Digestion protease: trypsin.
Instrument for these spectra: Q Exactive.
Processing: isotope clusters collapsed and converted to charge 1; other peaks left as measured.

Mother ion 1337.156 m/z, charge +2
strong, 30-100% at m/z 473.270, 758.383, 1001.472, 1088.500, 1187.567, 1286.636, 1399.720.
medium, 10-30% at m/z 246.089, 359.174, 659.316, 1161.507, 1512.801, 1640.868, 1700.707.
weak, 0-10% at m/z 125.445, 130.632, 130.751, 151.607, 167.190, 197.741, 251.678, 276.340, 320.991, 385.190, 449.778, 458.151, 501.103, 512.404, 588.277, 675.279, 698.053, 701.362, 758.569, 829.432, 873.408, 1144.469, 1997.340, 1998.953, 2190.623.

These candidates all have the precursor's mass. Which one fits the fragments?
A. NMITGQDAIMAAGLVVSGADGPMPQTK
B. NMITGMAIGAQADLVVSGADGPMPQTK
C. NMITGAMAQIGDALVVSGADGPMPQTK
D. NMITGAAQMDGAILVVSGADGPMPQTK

Chosen: D (NMITGAAQMDGAILVVSGADGPMPQTK).

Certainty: 0.99
Fragment ions: y4+ at 473.270; y6+ at 701.362; y7+ at 758.383; y8+ at 873.408; y10+ at 1001.472; y11+ at 1088.500; y12+ at 1187.567; y13+ at 1286.636; y14+ at 1399.720; y15+ at 1512.801; y17+ at 1640.868; b2+ at 246.089; b3+ at 359.174; b6+ at 588.277; b7+ at 659.316; b12+ at 1161.507; b12-NH3+ at 1144.469